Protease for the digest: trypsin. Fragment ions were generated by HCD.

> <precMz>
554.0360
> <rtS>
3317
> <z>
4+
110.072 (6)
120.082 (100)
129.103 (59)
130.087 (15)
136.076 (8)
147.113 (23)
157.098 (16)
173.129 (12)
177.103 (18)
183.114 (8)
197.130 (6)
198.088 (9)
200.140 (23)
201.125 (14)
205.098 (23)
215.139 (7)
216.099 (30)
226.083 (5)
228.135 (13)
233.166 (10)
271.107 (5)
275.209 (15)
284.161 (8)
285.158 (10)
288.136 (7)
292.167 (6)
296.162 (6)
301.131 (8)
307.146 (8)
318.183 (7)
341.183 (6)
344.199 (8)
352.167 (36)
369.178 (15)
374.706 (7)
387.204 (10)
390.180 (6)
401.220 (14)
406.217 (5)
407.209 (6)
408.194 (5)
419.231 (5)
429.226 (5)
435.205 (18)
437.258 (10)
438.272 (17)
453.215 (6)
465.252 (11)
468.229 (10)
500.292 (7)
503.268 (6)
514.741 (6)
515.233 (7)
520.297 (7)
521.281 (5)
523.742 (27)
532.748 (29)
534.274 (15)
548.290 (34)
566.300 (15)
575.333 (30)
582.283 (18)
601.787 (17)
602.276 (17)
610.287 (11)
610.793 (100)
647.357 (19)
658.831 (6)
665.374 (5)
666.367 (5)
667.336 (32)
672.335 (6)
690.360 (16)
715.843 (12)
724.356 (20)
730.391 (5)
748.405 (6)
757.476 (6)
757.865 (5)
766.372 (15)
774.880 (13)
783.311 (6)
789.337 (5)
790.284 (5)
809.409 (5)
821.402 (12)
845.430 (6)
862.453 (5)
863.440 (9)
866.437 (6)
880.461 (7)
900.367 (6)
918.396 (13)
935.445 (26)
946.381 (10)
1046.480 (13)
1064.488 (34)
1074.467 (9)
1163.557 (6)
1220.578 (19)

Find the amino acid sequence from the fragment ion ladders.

Precursor (4+) at m/z 554.0360: neutral mass 2212.115 Da.

y-ion series, C-terminus onward, starting at 19.018 (water plus a proton):
y1 147.113: +128.095 = K
y2 275.209: +128.096 = K
y3 438.272: +163.063 = Y
y4 575.333: +137.061 = H
y5 690.360: +115.027 = perhaps D
y6 821.402: +131.042 = M
y7 935.445: +114.043 = N
y8 1064.488: +129.043 = E
y9 1163.557: +99.069 = V
y10 1220.578: +57.021 = G
From: last y ion; to: whole peptide (MH+); difference: 992.54 = a gap that this step does not resolve

b series, N-terminal residue first, counted from a proton (1.007):
b2 205.098: +204.091 = a gap that may be F + G (this step gives no order)
b3 352.167: +147.069 = F
b4 465.252: +113.085 = L/I
b5 566.300: +101.048 = T
b6 665.374: +99.074 = V
b8 880.461: +215.087 = a gap that may be N + T, or Q + S (this step gives no order)

b 880.461 plus y 1220.578 differs from the neutral mass plus two protons by 113.09 = L/I

From these steps alone: <204.091>FLTV<215.087>LGVENM<115.027>HYKK. Each L may be isoleucine.

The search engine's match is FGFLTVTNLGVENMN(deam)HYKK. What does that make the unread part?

204.091 Da is FG, whose residues add up to 204.090.
215.087 Da is TN, whose residues add up to 215.091.
115.027 Da is N(deam), whose residues add up to 115.027.
Calculated mass 2212.099 Da; observed 2212.115 Da.

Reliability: almost certain, 99%
Fragment annotation: y1 147.113 | y2 275.209 | y3 438.272 | y4 575.333 | y5 690.360 | y6 821.402 | y7 935.445 | y7++ 468.229 | y8 1064.488 | y8++ 532.748 | y9 1163.557 | y9++ 582.283 | y10 1220.578 | y10++ 610.793 | y11++ 667.336 | y12++ 724.356 | y13++ 774.880 | b2 205.098 | b3 352.167 | b4 465.252 | b5 566.300 | b6 665.374 | b8 880.461 | y1-H2O 129.103 | y1-NH3 130.087 | y8-H2O 1046.480 | y8-H2O++ 523.742 | y10-H2O++ 601.787 | y10-NH3++ 602.276 | y12-NH3++ 715.843 | y13-NH3++ 766.372 | b5-H2O 548.290 | b6-H2O 647.357 | b7-H2O 748.405 | b8-H2O 862.453 | b8-NH3 863.440 | a2 177.103 | a4 437.258 | internal GV 157.098 | internal TV-CO 173.129 | internal TV-H2O 183.114 | internal LT-H2O 197.130 | internal TN-H2O 198.088 | internal NL-CO 200.140 | internal TV 201.125 | internal LT 215.139 | internal TN 216.099 | internal NL 228.135 | internal NLG 285.158 | internal YK 292.167 | internal HY 301.131 | internal GFL 318.183 | internal GFLT 419.231 | internal HYK 429.226 | immonium H 110.072 | immonium F 120.082 | immonium Y 136.076